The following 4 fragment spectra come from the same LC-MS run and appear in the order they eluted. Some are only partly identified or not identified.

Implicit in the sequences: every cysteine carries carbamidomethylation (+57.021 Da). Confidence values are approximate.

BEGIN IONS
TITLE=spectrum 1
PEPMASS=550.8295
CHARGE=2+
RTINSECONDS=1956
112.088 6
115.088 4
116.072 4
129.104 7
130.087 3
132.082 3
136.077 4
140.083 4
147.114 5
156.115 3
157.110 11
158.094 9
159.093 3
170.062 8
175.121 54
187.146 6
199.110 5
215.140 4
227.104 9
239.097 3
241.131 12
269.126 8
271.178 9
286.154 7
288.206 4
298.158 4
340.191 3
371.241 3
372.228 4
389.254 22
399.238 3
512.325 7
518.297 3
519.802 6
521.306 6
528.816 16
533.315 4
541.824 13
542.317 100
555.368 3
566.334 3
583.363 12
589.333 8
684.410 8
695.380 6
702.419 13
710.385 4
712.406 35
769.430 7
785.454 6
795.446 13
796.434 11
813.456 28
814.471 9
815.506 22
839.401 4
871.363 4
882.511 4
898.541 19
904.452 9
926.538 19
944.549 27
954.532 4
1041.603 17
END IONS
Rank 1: REILAETIR
Confidence in the match: 0.99
Monoisotopic mass: 1099.6350 Da
Mass error: +8.6 ppm
Explained intensity: 74%
Backbone bonds with an ion: 8 of 8
Peak identities: 542.317: parent-NH3++, 175.121: y1, 712.406: b6, 813.456: b7, 944.549: y8, 389.254: y3, 815.506: y7, 926.538: b8, 898.541: a8, 541.824: parent-H2O++, 702.419: y6, 795.446: b7-H2O, 583.363: b5, 796.434: b7-NH3, 157.110: y1-H2O, 271.178: y2-NH3, 158.094: y1-NH3, 684.410: y6-H2O, 589.333: y5, 269.126: b2-NH3, 512.325: b4, 286.154: b2, 695.380: b6-NH3, 785.454: a7, 187.146: internal-TI-CO, 112.088: immonium R-NH3, 288.206: y2, 372.228: y3-NH3, 215.140: internal-TI, 399.238: b3, 566.334: b5-NH3, 518.297: y4, 371.241: a3, 555.368: a5

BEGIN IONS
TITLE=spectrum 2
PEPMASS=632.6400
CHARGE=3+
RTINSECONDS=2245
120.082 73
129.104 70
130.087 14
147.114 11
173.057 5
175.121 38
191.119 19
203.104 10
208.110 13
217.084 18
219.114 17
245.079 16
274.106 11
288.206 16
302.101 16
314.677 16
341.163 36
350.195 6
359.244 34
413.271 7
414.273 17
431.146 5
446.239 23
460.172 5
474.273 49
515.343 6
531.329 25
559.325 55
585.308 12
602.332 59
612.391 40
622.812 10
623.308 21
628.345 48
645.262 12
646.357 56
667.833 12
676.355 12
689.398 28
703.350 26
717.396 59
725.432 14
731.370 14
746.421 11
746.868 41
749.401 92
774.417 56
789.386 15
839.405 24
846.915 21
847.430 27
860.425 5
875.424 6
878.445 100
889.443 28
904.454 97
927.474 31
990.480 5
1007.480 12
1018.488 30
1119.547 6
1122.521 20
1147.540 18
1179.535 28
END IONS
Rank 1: RTTSISAGN[Deamidated]EEFQDAIR
Confidence in the match: 0.90
Monoisotopic mass: 1894.9021 Da
Mass error: -2.1 ppm
Explained intensity: 62%
Backbone bonds with an ion: 13 of 16
Peak identities: 878.445: y7, 749.401: y6, 120.082: immonium F, 602.332: y5, 717.396: b7, 774.417: b8, 646.357: b6, 559.325: b5, 474.273: y4, 628.345: b6-H2O, 175.121: y1, 359.244: y3, 1018.488: b10, 689.398: a7, 889.443: b9, 1179.535: y10, 531.329: a5, 446.239: b4, 1122.521: y9, 1147.540: b11, 217.084: internal-N[Deamidated]E-CO, 288.206: y2, 302.101: internal-GN[Deamidated]E, 245.079: internal-N[Deamidated]E, 314.677: b6-H2O++, 1007.480: y8, 585.308: y5-NH3, 746.421: a8, 203.104: internal-TT, 350.195: b7-H2O++, 173.057: internal-GN[Deamidated], 431.146: internal-GN[Deamidated]EE

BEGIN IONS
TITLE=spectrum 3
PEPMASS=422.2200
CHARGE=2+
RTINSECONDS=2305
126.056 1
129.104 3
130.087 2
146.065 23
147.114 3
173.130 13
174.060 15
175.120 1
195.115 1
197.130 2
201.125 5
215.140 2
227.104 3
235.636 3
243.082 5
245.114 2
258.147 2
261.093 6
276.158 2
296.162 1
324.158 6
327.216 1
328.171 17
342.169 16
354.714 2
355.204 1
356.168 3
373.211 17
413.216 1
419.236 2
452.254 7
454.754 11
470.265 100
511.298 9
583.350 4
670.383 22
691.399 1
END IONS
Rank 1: [Acetyl]-MSLPPEK
Confidence in the match: 0.70
Alternative assignments: [Acetyl]-MSIPPEK (0.25)
Peak identities (top candidate): 470.265: y4, 146.065: a1, 670.383: y6, 373.211: y3, 174.060: b1, 173.130: internal-SL-CO, 452.254: y4-H2O, 261.093: b2, 324.158: internal-PPE, 243.082: b2-H2O, 201.125: internal-SL, 583.350: y5, 235.636: y4++, 356.168: b3-H2O, 147.114: y1, 227.104: internal-PE, 129.104: y1-H2O, 258.147: y2-H2O, 130.087: y1-NH3, 276.158: y2, 413.216: parent-H2O++, 195.115: internal-PP, 355.204: y3-H2O

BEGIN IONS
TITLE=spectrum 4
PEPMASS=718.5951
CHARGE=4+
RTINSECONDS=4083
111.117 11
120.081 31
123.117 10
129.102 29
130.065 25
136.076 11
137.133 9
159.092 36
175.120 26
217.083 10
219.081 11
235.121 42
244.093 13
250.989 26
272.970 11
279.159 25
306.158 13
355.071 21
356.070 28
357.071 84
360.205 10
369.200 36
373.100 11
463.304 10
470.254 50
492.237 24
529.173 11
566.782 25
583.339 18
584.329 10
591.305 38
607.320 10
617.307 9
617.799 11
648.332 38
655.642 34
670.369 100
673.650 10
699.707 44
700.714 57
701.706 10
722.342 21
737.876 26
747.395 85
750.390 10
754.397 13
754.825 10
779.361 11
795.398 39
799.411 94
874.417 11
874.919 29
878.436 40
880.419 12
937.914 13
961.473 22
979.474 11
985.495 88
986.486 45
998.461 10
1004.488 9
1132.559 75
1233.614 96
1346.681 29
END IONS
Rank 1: [Acetyl]-VPHAWVMTCGTDGAITFWESLTGHR
Confidence in the match: 0.99
Monoisotopic mass: 2870.3269 Da
Mass error: +8.5 ppm
Explained intensity: 50%
Backbone bonds with an ion: 13 of 24
Peak identities: 670.369: y6, 1233.614: y10, 799.411: y7, 985.495: y8, 1132.559: y9, 470.254: y4, 235.121: internal-PH, 795.398: y14++, 591.305: internal-PHAWV, 159.092: immonium W, 369.200: y3, 120.081: immonium F, 1346.681: y11, 737.876: y13++, 175.120: y1, 566.782: y9++, 492.237: internal-PHAW, 583.339: y5, 244.093: internal-DGA, 306.158: internal-PHA, 874.417: y16++, 217.083: internal-TD, 617.307: y10++

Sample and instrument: The sample material stems from Homo sapiens. Which fragmentation method? HCD.